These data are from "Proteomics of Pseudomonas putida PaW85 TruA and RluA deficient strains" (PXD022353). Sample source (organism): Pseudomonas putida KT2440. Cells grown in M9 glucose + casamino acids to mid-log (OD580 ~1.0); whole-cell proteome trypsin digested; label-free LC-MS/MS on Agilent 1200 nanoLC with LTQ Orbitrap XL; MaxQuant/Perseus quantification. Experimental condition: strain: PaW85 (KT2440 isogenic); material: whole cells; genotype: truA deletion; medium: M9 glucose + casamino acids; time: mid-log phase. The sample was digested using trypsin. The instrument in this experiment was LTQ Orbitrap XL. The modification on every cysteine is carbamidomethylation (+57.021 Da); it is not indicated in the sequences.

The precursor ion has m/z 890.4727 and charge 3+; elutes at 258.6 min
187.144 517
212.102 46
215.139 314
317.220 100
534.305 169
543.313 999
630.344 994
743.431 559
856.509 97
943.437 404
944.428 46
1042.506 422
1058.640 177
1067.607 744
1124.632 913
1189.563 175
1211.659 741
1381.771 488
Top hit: TLADALDGADVFVGLSGPNLLSPEGLK (probable)
Modifications: none; Chemical formula: C119H193N29O40; Calculated mass: 2668.3960 Da; Precursor mass error: +0.1 ppm; Intensity explained: 97%; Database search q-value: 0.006; Precursor neutral mass: 2668.396 Da
Peak labels:
543.31 y5
630.34 y6
1124.63 y11
1067.61 y10
1211.66 y12
743.43 y7
187.14 a2
1381.77 y14
1042.51 b11
943.44 b10
215.14 b2
1189.56 b12
534.31 y10²⁺
317.22 y3
856.51 y8
212.10 internal-PN